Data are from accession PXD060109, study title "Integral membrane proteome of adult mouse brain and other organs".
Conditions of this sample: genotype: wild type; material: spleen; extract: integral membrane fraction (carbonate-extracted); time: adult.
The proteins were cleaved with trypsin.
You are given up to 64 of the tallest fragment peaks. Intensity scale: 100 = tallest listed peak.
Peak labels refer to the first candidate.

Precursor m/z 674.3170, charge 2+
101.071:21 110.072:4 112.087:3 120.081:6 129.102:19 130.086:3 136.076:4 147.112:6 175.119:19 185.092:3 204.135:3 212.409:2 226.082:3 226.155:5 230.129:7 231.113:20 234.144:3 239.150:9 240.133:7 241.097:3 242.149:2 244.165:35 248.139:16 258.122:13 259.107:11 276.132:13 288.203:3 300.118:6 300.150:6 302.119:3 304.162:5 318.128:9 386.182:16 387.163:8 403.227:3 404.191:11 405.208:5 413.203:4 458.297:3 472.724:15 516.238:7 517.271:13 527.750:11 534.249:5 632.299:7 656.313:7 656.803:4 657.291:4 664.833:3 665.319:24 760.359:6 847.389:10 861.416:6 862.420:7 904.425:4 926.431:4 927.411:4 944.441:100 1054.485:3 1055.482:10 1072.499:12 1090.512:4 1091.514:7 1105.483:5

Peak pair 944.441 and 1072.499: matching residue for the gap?
The difference is 128.058, which corresponds to glutamine (Q), residue mass 128.059.

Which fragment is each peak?
175.119 -> y1, 304.162 -> y2, 403.227 -> y3, 517.271 -> y4, 632.299 -> y5, 760.359 -> y6, 847.389 -> y7, 944.441 -> y8, 472.724 -> y8 2+, 1072.499 -> y9, 276.132 -> b2, 404.191 -> b3, 926.431 -> y8-H2O, 1054.485 -> y9-H2O, 1055.482 -> y9-NH3, 527.750 -> y9-H2O 2+, 258.122 -> b2-H2O, 259.107 -> b2-NH3, 386.182 -> b3-H2O, 387.163 -> b3-NH3, 101.071 -> a1, 248.139 -> a2, 185.092 -> int(PS), 112.087 -> immonium R-NH3, 120.081 -> immonium F

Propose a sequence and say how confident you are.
{"QFQPSQDNVER": 0.99}

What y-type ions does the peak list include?
y1, y2, y3, y4, y5, y6, y7, y8 and y9.

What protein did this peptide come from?
RAS protein activator like-3 (Rasal3, Q8C2K5), residues 319 to 329.

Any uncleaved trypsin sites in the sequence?
Count: 0.